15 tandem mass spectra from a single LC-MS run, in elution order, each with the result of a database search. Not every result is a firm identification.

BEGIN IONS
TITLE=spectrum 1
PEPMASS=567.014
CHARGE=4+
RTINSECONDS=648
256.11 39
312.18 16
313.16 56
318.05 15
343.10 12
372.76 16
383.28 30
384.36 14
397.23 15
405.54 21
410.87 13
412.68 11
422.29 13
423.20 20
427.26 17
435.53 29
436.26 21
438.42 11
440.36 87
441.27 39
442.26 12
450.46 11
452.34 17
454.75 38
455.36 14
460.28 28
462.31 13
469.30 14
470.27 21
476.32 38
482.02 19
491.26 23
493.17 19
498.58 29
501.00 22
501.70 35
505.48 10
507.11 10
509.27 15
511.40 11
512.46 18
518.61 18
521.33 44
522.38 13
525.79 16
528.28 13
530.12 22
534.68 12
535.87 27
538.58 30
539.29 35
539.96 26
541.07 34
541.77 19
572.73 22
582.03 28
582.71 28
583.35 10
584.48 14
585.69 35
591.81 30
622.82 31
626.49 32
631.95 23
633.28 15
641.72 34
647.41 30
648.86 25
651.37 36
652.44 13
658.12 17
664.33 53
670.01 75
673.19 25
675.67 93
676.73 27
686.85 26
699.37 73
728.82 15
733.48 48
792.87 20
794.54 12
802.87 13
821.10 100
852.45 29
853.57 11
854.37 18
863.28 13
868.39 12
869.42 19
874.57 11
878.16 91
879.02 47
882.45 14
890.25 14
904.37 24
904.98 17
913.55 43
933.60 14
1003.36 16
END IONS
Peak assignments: y2 at 312.18 | y3 at 383.28 | y4 at 440.36 | y5 at 511.40 | y8 at 869.42 | y15^2 at 794.54 | y19^3 at 675.67 | b8^2 at 454.75 | b15^2 at 821.10 | b16^2 at 878.16 | b17^2 at 913.55
First choice: LKGNKHDDGTQSDS(+27.99)ENAGAHR (prob. 0.75); else something else (prob. 0.25)

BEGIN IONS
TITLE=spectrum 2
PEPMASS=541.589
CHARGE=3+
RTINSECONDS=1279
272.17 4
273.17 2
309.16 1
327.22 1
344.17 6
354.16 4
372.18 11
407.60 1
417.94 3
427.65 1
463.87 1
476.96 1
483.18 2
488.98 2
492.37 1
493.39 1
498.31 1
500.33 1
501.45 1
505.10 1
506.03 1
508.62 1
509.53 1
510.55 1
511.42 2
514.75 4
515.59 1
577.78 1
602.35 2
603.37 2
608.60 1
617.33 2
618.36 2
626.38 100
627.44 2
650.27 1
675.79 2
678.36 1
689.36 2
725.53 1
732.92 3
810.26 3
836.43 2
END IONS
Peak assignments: y6 at 602.35 | y13^2 at 626.38 | y13^3 at 417.94 | y16^2 at 732.92 | y16^3 at 488.98 | b5 at 372.18 | y2-18 at 272.17 | b5-18 at 354.16 | a5 at 344.17
First choice: TGGGVPGSSSPHPGTGS(+27.99)R (prob. 0.25); else TGGGVPGSSSPHPGT(+27.99)GSR (prob. 0.10); else something else (prob. 0.65)
The fragments leave the site open.

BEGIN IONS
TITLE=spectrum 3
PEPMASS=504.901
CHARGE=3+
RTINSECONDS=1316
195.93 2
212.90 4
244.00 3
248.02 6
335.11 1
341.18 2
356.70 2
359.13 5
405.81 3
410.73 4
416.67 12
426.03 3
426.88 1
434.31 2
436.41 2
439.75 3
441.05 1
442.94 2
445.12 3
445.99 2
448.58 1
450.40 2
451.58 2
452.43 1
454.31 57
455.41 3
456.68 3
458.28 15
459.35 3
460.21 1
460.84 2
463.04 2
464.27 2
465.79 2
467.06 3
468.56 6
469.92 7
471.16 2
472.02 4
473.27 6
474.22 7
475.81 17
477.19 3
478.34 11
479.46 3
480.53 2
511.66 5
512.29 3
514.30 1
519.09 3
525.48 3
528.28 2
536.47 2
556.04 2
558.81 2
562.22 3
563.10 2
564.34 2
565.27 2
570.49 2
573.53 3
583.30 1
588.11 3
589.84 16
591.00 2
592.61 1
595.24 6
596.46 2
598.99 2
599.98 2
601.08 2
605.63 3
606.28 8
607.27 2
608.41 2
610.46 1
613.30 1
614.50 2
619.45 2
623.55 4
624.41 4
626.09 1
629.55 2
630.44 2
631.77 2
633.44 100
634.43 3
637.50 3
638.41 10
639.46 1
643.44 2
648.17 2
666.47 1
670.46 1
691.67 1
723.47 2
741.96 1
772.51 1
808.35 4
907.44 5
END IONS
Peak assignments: y4 at 458.28 | y5 at 595.24 | y8^2 at 405.81 | y9 at 907.44 | y9^2 at 454.31 | y11^2 at 589.84 | y12^2 at 633.44 | y13^3 at 475.81 | b2 at 248.02 | b5 at 606.28 | y12-18^3 at 416.67 | y4 13C at 459.35 | b5 13C at 607.27
First choice: SC(+57.02)SK(+27.99)DPSGAHPSVR (prob. 0.90)
Explained intensity: 52%

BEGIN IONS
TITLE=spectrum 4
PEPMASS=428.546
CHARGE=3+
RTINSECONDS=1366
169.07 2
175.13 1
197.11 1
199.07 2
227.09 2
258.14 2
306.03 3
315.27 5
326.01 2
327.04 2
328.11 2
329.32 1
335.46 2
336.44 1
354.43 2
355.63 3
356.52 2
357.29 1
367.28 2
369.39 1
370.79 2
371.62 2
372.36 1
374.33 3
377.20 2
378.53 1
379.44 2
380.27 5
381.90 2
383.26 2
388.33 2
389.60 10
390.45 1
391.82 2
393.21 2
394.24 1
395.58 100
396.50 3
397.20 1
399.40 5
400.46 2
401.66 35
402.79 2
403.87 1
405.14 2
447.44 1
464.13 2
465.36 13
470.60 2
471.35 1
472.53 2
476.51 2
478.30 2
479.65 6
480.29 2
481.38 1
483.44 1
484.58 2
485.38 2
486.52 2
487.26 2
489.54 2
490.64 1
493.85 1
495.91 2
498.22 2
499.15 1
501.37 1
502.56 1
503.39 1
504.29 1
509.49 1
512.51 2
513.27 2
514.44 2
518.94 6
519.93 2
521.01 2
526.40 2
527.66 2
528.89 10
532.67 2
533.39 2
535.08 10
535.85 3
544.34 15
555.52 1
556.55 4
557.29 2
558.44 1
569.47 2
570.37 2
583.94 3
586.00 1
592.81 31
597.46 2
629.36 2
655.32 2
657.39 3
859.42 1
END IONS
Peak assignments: y3 at 377.20 | y5^2 at 315.27 | y9^2 at 544.34 | y10^2 at 592.81 | y10^3 at 395.58 | b6 at 655.32 | y9-18^2 at 535.08 | y10-18^3 at 389.60
First choice: VPEVTES(+27.99)HTTR (prob. 0.60); else VPEVTESHT(+27.99)TR (prob. 0.15); else VPEVTESHTT(+27.99)R (prob. 0.15)
The fragments leave the site open.

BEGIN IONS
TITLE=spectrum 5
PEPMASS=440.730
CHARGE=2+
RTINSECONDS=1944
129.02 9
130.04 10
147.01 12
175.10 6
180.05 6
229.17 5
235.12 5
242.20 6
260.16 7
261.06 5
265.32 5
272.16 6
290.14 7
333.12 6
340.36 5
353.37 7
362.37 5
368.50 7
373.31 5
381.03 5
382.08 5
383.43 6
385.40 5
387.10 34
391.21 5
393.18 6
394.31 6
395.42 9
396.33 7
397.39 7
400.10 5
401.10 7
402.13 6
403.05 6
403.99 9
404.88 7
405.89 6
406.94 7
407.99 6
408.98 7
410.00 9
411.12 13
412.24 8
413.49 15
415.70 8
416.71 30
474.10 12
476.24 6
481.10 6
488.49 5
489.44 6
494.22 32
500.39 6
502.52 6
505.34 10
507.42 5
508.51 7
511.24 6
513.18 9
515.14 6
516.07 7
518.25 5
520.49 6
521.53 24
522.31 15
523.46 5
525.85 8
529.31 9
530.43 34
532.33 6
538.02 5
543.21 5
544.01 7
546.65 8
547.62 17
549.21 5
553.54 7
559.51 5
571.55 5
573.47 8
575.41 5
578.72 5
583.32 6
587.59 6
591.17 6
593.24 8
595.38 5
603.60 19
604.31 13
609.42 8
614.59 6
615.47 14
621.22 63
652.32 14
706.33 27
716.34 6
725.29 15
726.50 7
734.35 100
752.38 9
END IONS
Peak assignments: y1 at 147.01 | y2 at 260.16 | y4 at 494.22 | b2 at 272.16 | b3 at 387.10 | b4 at 474.10 | b5 at 621.22 | b6 at 734.35 | y1-18 at 129.02 | y1-17 at 130.04 | y4-18 at 476.24 | a6 at 706.33
First choice: (+27.99)-SRDSFLK (prob. 0.70); else S(+27.99)RDSFLK (prob. 0.15)
The fragments leave the site open.

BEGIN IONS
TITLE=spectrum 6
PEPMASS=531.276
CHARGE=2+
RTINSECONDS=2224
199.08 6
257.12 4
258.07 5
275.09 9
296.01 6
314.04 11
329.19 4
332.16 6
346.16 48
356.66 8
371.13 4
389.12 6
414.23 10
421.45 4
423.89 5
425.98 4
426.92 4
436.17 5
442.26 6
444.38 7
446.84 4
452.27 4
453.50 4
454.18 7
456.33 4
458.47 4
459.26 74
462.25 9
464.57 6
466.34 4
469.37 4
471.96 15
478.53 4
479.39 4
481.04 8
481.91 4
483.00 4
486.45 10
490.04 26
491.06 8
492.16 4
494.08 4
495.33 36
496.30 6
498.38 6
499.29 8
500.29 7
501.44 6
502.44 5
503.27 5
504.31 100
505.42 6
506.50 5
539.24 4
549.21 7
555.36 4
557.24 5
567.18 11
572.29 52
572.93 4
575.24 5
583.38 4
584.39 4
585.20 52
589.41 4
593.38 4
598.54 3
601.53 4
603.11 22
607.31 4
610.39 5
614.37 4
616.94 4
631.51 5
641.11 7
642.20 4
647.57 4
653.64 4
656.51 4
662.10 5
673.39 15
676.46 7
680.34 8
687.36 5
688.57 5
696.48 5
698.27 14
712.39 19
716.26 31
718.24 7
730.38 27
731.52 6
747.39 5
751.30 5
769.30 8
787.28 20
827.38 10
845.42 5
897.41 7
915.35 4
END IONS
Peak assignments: y2 at 275.09 | y3 at 346.16 | y4 at 459.26 | y5 at 572.29 | y6 at 673.39 | y7 at 730.38 | y8 at 845.42 | b4 at 389.12 | b5 at 490.04 | b6 at 603.11 | b7 at 716.26 | b8 at 787.28 | b9 at 915.35 | y2-18 at 257.12 | y2-17 at 258.07 | y7-18 at 712.39 | y8-18 at 827.38 | y8-18^2 at 414.23 | b2-18 at 199.08 | b3-18 at 314.04 | b4-18 at 371.13 | b6-18 at 585.20 | b7-18 at 698.27 | b8-18 at 769.30 | b9-18 at 897.41 | b5 13C at 491.06 | y7 13C at 731.52
First choice: (+27.99)-STDGTILAQK (prob. 0.85); else something else (prob. 0.15)
Explained intensity: 50%

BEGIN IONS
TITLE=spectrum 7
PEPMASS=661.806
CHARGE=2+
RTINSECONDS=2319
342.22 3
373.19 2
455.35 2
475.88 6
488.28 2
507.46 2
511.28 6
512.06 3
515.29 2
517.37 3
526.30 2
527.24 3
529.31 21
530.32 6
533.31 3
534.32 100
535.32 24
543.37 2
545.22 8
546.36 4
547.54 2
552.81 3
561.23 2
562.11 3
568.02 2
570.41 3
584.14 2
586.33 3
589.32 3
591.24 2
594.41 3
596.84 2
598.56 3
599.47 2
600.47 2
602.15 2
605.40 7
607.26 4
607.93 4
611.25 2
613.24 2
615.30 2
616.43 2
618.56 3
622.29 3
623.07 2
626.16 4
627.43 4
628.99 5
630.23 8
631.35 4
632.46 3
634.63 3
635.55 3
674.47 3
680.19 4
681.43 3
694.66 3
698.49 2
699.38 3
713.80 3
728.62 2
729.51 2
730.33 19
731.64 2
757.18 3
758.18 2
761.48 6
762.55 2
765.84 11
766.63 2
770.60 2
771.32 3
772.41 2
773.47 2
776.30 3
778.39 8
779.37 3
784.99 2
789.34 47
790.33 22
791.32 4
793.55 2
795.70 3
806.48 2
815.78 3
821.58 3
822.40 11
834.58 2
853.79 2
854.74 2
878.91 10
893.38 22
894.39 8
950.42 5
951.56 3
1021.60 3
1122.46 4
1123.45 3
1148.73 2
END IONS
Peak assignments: y4 at 534.32 | y6 at 778.39 | y7 at 893.38 | y8 at 1021.60 | b4 at 545.22 | b6 at 789.34 | b4-18 at 527.24 | b6-18 at 771.32 | y4 13C at 535.32 | b4 13C at 546.36 | y6 13C at 779.37 | b6 13C at 790.33 | y7 13C at 894.39
First choice: (+27.99)-C(+57.02)LKDEDPYVR (prob. 0.85); else something else (prob. 0.15)
Explained intensity: 44%

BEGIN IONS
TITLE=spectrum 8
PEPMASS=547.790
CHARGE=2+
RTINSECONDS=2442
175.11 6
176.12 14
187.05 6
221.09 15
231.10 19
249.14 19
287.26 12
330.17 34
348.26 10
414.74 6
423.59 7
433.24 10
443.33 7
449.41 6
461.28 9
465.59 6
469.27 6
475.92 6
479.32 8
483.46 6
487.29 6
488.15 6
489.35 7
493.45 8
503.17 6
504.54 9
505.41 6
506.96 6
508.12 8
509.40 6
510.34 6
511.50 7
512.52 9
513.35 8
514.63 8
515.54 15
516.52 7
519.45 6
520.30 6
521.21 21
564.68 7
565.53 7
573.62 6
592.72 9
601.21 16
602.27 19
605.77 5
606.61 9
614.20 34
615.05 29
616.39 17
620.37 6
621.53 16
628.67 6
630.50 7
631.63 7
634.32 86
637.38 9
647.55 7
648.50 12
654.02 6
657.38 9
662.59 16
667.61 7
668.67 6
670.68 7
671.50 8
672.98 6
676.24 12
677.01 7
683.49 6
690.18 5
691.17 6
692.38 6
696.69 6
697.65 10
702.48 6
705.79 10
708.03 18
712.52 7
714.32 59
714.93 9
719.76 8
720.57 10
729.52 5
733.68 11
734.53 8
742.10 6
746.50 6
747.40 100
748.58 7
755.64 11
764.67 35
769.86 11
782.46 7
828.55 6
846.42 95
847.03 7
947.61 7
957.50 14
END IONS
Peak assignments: y6 at 634.32 | y7 at 747.40 | y8 at 846.42 | y9 at 947.61 | b2 at 249.14 | b3 at 348.26 | b4 at 461.28 | y5-18 at 487.29 | y6-18 at 616.39 | y8-18 at 828.55 | b2-18 at 231.10 | b3-18 at 330.17 | b4-18 at 443.33 | a2 at 221.09 | a4 at 433.24 | y7 13C at 748.58
First choice: FTVLT(+27.99)ESAAK (prob. 0.70); else FTVLTES(+27.99)AAK (prob. 0.15)
The fragments leave the site open.

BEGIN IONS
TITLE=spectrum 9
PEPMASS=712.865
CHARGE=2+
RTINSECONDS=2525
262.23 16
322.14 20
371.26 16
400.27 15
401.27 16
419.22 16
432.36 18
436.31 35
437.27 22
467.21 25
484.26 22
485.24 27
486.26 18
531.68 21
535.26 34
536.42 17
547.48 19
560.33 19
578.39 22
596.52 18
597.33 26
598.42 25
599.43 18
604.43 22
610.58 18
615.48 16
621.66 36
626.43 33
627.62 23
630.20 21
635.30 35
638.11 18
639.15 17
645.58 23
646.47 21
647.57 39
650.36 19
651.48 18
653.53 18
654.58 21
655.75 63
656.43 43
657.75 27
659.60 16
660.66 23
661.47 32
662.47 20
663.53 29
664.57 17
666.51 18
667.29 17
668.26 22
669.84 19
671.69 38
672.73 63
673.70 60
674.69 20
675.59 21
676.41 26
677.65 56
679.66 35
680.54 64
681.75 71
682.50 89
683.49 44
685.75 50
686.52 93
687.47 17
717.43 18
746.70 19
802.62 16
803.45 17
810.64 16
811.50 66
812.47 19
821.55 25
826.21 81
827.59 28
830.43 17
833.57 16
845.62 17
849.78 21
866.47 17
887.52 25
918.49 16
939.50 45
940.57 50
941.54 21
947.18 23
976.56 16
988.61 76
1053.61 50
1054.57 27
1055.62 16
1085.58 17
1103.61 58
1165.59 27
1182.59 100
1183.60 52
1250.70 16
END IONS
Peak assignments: y2 at 322.14 | y3 at 437.27 | y4 at 536.42 | y6 at 812.47 | y7 at 940.57 | y8 at 1054.57 | y9 at 1183.60 | y10^2 at 656.43 | b3 at 371.26 | b4 at 485.24 | b8 at 988.61 | b9 at 1103.61 | b10 at 1250.70 | y9-18 at 1165.59 | b9-18 at 1085.58 | y7 13C at 941.54 | y8 13C at 1055.62
First choice: LKENQEFVN(+0.98)FR (prob. 0.50); else LKEN(+0.98)QEFVNFR (prob. 0.30); else LKENQEFVNFR as its M+1 isotope (prob. 0.05); else LKENQ(+0.98)EFVNFR (prob. 0.05)

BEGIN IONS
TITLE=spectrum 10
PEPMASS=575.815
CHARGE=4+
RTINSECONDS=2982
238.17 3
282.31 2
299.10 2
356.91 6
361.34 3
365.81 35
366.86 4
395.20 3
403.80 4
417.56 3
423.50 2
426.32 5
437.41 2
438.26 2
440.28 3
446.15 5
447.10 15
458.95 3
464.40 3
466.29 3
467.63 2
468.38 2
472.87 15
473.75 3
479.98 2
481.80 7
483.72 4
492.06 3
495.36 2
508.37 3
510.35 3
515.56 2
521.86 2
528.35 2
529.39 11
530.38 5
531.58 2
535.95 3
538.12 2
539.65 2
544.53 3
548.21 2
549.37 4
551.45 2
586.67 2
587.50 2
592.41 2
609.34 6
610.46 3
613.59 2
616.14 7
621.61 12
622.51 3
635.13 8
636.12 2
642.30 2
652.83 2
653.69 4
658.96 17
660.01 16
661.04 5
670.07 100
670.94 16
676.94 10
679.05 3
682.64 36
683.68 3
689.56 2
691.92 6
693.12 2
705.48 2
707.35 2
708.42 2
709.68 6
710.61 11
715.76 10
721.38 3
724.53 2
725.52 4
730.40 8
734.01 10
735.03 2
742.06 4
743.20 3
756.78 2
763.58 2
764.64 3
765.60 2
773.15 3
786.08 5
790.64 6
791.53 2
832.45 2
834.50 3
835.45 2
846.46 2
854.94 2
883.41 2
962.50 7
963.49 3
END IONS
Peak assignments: y4 at 446.15 | y6 at 730.40 | y6^2 at 365.81 | y9^2 at 529.39 | y11^2 at 621.61 | y12^2 at 670.07 | y13^2 at 734.01 | y18^3 at 658.96 | y19^3 at 682.64 | y20^3 at 715.76 | b6 at 592.41 | b7 at 721.38 | b8 at 834.50 | b9 at 962.50 | y12^3 or b13-18^3 at 447.10 | y8^2 or b9-18^2 at 472.87 | b8 13C at 835.45 | b9 13C at 963.49
First choice: (+27.99)-KVAAGHELQPLAIVDQRPSSR (prob. 0.70); else K(+27.99)VAAGHELQPLAIVDQRPSSR (prob. 0.05); else something else (prob. 0.25)
The fragments leave the site open.

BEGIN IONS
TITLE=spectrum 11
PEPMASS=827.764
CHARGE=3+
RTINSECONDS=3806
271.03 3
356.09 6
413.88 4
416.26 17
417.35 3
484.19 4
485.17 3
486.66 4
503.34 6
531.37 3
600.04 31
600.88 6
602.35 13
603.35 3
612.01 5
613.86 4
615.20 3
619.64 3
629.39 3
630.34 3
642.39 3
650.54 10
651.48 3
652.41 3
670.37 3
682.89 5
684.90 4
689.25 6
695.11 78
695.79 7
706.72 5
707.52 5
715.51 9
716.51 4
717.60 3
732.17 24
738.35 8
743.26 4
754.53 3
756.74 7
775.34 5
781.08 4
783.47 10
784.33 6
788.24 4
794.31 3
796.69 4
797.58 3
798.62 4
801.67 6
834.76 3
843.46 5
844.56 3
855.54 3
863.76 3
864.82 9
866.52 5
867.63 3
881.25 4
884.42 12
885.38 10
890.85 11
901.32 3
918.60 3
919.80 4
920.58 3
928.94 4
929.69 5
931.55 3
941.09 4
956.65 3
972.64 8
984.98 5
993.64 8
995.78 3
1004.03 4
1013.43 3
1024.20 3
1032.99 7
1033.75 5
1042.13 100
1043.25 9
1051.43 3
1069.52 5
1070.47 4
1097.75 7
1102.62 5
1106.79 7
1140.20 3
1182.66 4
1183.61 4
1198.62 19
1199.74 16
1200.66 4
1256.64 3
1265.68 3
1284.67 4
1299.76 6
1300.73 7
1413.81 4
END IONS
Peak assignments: y3 at 416.26 | y4 at 531.37 | y5 at 602.35 | y6 at 715.51 | y7 at 843.46 | y10 at 1198.62 | y10^2 at 600.04 | y11 at 1299.76 | y11^2 at 650.54 | y18^3 at 695.11 | b2 at 271.03 | b9 at 1069.52 | b10 at 1182.66 | b15^2 at 884.42 | b9-18 at 1051.43 | y3 13C at 417.35 | y5 13C at 603.35 | y6 13C at 716.51 | y7 13C at 844.56 | b9 13C at 1070.47 | b10 13C at 1183.61 | y10 13C at 1199.74
First choice: (+27.99)-LEEPEESKVLTPEEQLADKLR (prob. 0.75); else something else (prob. 0.25)

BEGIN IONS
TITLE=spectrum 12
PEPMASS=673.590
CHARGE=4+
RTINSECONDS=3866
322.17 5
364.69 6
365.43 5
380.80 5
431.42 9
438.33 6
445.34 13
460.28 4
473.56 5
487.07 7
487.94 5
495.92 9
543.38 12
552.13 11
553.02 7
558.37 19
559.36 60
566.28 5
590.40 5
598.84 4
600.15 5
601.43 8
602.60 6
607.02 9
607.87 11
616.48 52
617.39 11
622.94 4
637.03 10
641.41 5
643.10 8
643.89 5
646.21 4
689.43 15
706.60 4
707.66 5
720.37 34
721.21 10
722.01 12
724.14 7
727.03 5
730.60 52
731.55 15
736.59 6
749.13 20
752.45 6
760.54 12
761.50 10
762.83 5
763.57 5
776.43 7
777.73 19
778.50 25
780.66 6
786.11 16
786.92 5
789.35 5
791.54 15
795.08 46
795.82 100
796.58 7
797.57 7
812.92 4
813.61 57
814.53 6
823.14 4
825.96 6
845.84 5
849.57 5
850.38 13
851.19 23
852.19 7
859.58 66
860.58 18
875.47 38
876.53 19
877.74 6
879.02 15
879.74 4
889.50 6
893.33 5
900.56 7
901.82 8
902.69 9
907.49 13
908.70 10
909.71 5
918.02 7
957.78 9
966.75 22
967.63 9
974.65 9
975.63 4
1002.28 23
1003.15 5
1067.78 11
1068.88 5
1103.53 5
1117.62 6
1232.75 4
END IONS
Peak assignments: y5 at 559.36 | y8 at 875.47 | y11 at 1232.75 | y11^2 at 616.48 | y15^2 at 859.58 | b12^2 at 730.60 | b13-18^2 or y14-18^2 at 786.11 | y14^2 or b13^2 at 795.08 | y8 13C at 876.53
First choice: ILQ(+0.98)C(+57.02)TKDNEVEQEDLTQSLSLVK (prob. 0.65); else ILQC(+57.02)TKDN(+0.98)EVEQEDLTQSLSLVK (prob. 0.10); else ILQC(+57.02)TKDNEVEQ(+0.98)EDLTQSLSLVK (prob. 0.05); else something else (prob. 0.20)
The fragments leave the site open.

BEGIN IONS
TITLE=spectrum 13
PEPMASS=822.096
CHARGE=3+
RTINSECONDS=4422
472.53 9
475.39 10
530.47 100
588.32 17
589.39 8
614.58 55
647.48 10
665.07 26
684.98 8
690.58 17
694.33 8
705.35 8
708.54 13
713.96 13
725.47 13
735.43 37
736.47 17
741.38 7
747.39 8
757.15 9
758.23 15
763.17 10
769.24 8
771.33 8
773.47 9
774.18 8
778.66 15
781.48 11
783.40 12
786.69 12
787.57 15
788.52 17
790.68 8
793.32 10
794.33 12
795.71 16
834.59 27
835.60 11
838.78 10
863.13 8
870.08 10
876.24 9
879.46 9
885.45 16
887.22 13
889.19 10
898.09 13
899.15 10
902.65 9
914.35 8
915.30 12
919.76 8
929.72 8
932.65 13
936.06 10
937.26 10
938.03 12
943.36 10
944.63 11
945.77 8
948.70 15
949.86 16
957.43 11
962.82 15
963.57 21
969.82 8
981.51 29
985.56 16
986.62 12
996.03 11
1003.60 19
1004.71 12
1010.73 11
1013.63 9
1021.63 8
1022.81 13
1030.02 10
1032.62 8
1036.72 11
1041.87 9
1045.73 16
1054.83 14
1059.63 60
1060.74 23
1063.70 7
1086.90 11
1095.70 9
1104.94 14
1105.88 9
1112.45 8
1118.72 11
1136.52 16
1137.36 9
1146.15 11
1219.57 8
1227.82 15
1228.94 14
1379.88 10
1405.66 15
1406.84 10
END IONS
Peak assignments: y4 at 475.39 | y5 at 588.32 | y6 at 735.43 | y7 at 834.59 | y9 at 1059.63 | y9^2 at 530.47 | y11^2 at 614.58 | y12^2 at 665.07 | y16^2 at 887.22 | y19^2 at 1054.83 | b11 at 1136.52 | b14 at 1405.66 | y5 13C at 589.39 | y6 13C at 736.47 | y7 13C at 835.60 | y9 13C at 1060.74 | b11 13C at 1137.36 | b14 13C at 1406.84
First choice: AAITFSTESLS(+27.99)TPAPQVFLQATR (prob. 0.55); else AAITFSTES(+27.99)LSTPAPQVFLQATR (prob. 0.15); else AAITFST(+27.99)ESLSTPAPQVFLQATR (prob. 0.05); else AAITFS(+27.99)TESLSTPAPQVFLQATR (prob. 0.05); else something else (prob. 0.20)
The fragments leave the site open.

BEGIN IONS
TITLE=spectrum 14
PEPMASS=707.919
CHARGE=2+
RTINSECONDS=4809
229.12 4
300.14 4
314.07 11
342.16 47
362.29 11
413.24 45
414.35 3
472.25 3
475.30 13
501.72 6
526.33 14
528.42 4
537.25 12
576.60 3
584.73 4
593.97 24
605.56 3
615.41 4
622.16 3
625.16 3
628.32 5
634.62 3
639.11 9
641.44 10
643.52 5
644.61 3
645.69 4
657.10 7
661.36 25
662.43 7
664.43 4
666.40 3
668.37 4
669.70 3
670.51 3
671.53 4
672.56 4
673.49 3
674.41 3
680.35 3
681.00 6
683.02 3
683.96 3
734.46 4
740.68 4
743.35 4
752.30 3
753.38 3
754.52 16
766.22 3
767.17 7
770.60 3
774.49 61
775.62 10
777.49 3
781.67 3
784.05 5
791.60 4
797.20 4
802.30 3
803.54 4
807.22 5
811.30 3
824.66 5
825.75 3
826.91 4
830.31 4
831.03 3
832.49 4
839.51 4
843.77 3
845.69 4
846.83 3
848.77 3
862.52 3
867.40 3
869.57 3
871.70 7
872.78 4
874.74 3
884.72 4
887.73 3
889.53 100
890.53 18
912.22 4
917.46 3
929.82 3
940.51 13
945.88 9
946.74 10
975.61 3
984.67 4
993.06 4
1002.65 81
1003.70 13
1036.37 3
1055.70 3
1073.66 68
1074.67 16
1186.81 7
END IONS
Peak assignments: y3 at 362.29 | y4 at 475.30 | y5 at 661.36 | y6 at 774.49 | y7 at 889.53 | y8 at 1002.65 | y9 at 1073.66 | y9^2 at 537.25 | y10 at 1186.81 | y10^2 at 593.97 | b2 at 229.12 | b3 at 342.16 | b4 at 413.24 | b5 at 526.33 | b6 at 641.44 | b7 at 754.52 | b8 at 940.51 | y8-18 at 984.67 | y9-18 at 1055.70 | a3 at 314.07 | b4 13C at 414.35 | y5 13C at 662.43 | y6 13C at 775.62 | y7 13C at 890.53 | y8 13C at 1003.70 | y9 13C at 1074.67
First choice: (+27.99)-SLLAIDLWLSKK (prob. 0.90)
Explained intensity: 69%

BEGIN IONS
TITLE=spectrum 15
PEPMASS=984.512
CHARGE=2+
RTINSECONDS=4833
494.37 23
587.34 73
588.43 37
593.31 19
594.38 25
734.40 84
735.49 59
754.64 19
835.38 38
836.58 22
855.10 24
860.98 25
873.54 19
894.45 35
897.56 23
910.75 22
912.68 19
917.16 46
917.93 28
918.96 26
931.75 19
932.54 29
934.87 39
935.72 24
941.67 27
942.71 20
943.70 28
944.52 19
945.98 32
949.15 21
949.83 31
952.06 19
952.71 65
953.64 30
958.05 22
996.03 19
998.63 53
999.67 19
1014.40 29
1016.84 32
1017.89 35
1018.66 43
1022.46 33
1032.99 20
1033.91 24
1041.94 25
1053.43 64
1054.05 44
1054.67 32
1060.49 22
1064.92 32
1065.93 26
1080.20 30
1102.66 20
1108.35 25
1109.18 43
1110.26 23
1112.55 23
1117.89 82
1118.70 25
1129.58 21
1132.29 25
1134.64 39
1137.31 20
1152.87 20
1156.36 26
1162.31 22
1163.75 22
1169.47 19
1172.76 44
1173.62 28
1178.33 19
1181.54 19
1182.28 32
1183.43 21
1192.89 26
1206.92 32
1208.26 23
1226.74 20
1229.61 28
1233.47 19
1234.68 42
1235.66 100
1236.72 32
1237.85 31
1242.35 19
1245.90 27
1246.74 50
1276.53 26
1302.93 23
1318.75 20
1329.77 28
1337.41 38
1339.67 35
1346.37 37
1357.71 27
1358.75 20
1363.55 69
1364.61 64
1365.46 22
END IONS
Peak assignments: y5 at 587.34 | y6 at 734.40 | y7 at 835.38 | y8 at 998.63 | y11 at 1357.71 | b11 at 1234.68 | b5-18 at 494.37 | b6-18 at 593.31 | y5 13C at 588.43 | y7 13C at 836.58 | y8 13C at 999.67 | y11 13C at 1358.75
First choice: VLALS(+27.99)VETEYTFPLTEK (prob. 0.20); else (+27.99)-VLALSVETEYTFPLTEK (prob. 0.15); else something else (prob. 0.65)
The fragments leave the site open.

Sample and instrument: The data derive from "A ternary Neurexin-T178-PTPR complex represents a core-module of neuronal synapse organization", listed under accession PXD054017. Species listed for the study: Mus musculus and Rattus norvegicus. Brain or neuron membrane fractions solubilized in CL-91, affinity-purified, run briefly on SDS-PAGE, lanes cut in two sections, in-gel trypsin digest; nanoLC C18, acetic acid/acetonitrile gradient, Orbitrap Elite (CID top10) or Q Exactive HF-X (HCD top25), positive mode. Recorded for this sample: material: brain membrane fraction; treatment: affinity purification with anti-GBRG2; method: Orbitrap Elite, CID top10. Digested with trypsin. Expect fragment mass errors of up to 0.5 m/z.